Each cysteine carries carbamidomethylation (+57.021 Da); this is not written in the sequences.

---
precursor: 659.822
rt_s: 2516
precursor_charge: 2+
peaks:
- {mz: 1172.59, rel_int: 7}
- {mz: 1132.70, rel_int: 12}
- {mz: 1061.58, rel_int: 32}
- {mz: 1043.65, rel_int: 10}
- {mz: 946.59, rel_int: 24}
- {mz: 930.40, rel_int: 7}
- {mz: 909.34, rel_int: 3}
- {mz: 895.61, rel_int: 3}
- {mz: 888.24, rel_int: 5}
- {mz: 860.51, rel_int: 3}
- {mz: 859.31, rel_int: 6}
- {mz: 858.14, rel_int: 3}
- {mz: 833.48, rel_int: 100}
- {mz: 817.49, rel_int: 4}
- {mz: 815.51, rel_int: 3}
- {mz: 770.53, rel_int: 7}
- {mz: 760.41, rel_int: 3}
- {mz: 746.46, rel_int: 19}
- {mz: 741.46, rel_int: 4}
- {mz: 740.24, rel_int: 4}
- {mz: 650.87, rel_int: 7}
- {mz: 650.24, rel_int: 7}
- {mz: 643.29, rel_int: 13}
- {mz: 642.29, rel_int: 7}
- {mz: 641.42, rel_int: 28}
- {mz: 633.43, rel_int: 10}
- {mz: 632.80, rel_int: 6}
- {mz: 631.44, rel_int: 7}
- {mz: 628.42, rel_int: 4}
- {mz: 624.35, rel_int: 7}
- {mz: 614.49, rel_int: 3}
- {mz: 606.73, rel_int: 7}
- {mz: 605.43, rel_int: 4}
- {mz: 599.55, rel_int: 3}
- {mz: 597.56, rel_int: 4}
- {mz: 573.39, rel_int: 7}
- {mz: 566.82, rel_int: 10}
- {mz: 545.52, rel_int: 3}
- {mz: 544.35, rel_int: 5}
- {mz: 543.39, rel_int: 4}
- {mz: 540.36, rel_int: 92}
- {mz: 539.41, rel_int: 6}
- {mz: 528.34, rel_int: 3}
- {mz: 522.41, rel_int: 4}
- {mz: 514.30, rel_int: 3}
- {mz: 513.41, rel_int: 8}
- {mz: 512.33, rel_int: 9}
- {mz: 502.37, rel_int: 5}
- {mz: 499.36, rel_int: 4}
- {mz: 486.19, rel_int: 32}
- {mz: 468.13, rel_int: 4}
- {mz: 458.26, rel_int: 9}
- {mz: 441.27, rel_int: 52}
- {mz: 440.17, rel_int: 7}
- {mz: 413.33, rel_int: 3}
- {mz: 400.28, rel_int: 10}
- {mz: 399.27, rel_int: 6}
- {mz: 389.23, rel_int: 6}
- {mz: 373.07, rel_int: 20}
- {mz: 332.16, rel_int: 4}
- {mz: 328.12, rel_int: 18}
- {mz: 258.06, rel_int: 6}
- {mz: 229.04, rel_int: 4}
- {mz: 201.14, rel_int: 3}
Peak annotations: y3 = 389.23, y4 = 502.37, y5 = 631.44, y6 = 746.46, y7 = 833.48, y8 = 946.59, y9 = 1061.58, y10 = 1132.70, y10 2+ = 566.82, b4 = 373.07, b5 = 486.19, b6 = 573.39, b8 = 817.49, b9 = 930.40, b11 = 1172.59, y5-NH3 = 614.49, y7-H2O = 815.51, b5-H2O = 468.13, a5 = 458.26, b10 or y9-H2O = 1043.65, prec-H2O 2+ = 650.87
Peptide: DAADISDELLEK (secure, 99%)
Elemental formula: C55H91N13O24; Share of listed intensity explained: 45%; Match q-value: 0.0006; Source protein: Carbamoyl phosphate synthase pyrimidine-specific large chain (pyrAB, P25994); Stretches of unproven order: D1-A2, L10-E11

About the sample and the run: The sample under study is from Bacillus subtilis subsp. subtilis str. 168. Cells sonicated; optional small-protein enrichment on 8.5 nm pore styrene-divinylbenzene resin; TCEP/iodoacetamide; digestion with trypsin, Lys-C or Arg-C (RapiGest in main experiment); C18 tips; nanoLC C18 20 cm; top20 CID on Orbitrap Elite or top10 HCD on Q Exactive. The sample: strain: 168 trp+; material: cells (intracellular proteins); extract: Lys-C digest; method: LTQ Orbitrap Elite, CID. The proteins had been digested by trypsin. Fragmentation mode: CID. Fragment m/z values are accurate only to about 0.5.